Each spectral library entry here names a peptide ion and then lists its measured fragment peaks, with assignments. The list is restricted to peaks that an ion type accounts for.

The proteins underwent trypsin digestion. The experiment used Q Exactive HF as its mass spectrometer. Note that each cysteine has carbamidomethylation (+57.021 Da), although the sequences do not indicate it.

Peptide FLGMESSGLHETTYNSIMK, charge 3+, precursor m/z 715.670
<104.053, 81> immonium M
<110.072, 77> immonium H
<120.081, 999> immonium F
<129.103, 119> y1-H2O
<130.086, 58> y1-NH3
<136.076, 102> immonium Y
<147.113, 146> y1
<161.074, 40> int(GM-CO)
<173.129, 34> int(SI-CO)
<189.069, 47> int(GM)
<201.124, 36> int(SI)
<202.082, 43> int(NS)
<233.165, 677> a2
<261.160, 171> b2
<278.154, 182> y2
<318.112, 35> int(GME)
<318.181, 134> b3
<592.313, 33> y5
<612.288, 78> y10 2+
<784.373, 70> y14 2+
<839.890, 30> y15-H2O 2+
<840.392, 47> y15-H2O 2+ M+1
<848.894, 70> y15 2+
<856.426, 29> y7
<933.920, 30> y17-H2O 2+
<934.416, 44> y17-H2O 2+ M+1
<942.925, 264> y17 2+
<957.468, 69> y8
<999.467, 41> y18 2+
<1086.511, 76> y9
<1223.570, 132> y10
Confidence in the match: 0.99